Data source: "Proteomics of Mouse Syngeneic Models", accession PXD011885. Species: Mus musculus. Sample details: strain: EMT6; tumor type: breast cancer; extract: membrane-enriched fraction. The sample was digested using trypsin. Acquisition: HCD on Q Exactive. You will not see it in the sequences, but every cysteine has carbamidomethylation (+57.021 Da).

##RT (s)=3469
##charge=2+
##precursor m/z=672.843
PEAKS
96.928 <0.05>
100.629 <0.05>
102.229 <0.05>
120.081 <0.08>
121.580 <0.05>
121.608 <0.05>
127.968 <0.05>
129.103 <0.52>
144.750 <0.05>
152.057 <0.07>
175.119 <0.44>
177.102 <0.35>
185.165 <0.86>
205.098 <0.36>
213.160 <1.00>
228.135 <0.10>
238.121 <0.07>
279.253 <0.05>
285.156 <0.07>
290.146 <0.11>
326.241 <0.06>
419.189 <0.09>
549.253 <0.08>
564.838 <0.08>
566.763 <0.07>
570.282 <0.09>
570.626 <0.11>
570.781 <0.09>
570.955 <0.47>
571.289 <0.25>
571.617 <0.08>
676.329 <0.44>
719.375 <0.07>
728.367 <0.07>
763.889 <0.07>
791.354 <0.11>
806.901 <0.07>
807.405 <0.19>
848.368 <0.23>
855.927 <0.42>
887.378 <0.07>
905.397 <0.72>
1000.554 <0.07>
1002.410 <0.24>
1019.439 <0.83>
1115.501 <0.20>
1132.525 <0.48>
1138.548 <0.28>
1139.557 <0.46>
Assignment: VLLTHEVMCSR
Conf.: 0.85
Modifications: only the fixed ones
Monoisotopic mass: 1343.6690 Da
Share of listed intensity explained: 38%
Backbone bonds with an ion: 3 of 10
From protein: Transcription factor COE2 (Ebf2, O08792)
Residues: 152-162
Labelled peaks:
175.119  y1
185.165  a2
213.160  b2
326.241  b3
566.763  y9++
1002.410  y8-NH3
1019.439  y8
1115.501  y9-NH3
1132.525  y9